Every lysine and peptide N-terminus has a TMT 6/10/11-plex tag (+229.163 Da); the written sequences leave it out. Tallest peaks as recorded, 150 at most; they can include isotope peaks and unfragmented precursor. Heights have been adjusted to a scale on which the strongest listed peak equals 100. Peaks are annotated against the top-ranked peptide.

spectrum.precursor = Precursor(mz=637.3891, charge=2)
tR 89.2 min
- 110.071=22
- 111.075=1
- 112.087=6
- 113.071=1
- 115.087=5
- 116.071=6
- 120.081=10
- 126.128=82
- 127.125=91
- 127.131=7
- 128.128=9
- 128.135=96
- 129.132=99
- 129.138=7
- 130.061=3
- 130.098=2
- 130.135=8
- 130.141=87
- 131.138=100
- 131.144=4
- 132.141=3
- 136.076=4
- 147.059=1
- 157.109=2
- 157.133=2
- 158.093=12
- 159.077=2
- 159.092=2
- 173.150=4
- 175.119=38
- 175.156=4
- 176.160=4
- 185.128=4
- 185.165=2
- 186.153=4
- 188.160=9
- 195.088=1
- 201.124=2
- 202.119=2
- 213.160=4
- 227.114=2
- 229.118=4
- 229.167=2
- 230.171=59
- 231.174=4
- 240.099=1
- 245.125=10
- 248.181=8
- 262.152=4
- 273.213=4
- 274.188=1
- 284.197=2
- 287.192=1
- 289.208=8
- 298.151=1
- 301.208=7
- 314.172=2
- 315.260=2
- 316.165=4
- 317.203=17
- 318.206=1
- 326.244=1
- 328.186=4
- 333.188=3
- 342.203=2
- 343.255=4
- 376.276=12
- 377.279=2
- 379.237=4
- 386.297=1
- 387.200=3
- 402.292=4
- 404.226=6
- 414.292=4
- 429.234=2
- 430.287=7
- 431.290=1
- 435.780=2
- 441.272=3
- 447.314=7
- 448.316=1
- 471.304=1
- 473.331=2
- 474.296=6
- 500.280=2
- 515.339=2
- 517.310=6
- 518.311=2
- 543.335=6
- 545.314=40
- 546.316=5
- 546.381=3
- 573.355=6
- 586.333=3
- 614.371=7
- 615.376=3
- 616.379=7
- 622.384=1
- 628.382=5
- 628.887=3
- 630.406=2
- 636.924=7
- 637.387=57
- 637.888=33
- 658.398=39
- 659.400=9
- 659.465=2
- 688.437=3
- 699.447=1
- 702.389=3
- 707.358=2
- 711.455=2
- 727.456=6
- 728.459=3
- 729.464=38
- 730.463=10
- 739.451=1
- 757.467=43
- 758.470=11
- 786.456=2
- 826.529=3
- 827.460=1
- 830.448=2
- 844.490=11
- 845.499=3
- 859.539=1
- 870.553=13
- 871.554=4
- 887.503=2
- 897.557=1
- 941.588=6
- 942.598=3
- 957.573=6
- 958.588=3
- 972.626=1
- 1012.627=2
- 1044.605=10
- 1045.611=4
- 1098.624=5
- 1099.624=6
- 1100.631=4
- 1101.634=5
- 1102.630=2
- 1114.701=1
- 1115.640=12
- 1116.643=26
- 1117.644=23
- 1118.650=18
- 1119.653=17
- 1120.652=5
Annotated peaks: 131.138 reporter ion, 129.132 reporter ion, 128.135 reporter ion, 127.125 reporter ion, 130.141 reporter ion, 126.128 reporter ion, 230.171 tag ion, 637.387 prec++, 757.467 b5, 545.314 b3, 658.398 b4, 175.119 y1, 729.464 y7, 637.888 prec++ 13C, 317.203 b1, 870.553 b6, 158.093 y1-NH3, 758.470 b5 13C, 844.490 y8, 730.463 y7 13C, 245.125 y2-NH3, 128.128 reporter ion, 659.400 b4 13C, 130.135 reporter ion, 289.208 a1, 127.131 reporter ion, 129.138 reporter ion, 430.287 b2, 616.379 y6, 957.573 y9, 112.087 Imm-R-NH3, 517.310 y5, 941.588 b7, 404.226 y4, 546.316 b3 13C, 628.382 prec-H2O++, 402.292 a2, 316.165 y3-NH3, 871.554 b6 13C, 231.174 tag ion 13C, 262.152 y2, 131.144 reporter ion, 229.118 int. ID, 185.128 int. LA, 213.160 int. LV, 328.186 int. DLV, 333.188 y3, 441.272 int. IDLV, 942.598 b7 13C, 845.499 y8 13C, 628.887 prec-H2O++ 13C, 387.200 y4-NH3, 132.141 reporter ion 13C, 157.133 int. LA-CO, 1012.627 b8, 630.406 a4, 201.124 int. ID-CO, 185.165 int. LV-CO, 711.455 y7-H2O, 500.280 y5-NH3, 342.203 int. IDL, 159.077 int. AS, 518.311 y5 13C, 157.109 y1-H2O, 284.197 int. VLA, 827.460 y8-NH3, 739.451 b5-H2O, 318.206 b1 13C, 431.290 b2 13C, 326.244 int. LVL
Proposed sequence: SIDLVLAASR
Assignment confidence: confident, 99%
Modifications: only the fixed ones
Monoisotopic mass: 1272.7604 Da
Error: +2.5 ppm
Intensity explained: 76%
Bonds covered: 9 of 9
Species: Homo sapiens
Observed mass: 1272.764 Da
Residues whose order the peaks leave open: none

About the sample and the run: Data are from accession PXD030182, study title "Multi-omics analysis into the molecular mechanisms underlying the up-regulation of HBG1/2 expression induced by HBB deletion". Sampled organism(s): Homo sapiens. Sample details: strain: HUDEP2; material: cells; mixed conditions: wild type and HBB knockout. Proteins were digested with trypsin. The mass spectrometer used was LTQ Orbitrap, with HCD as the fragmentation method.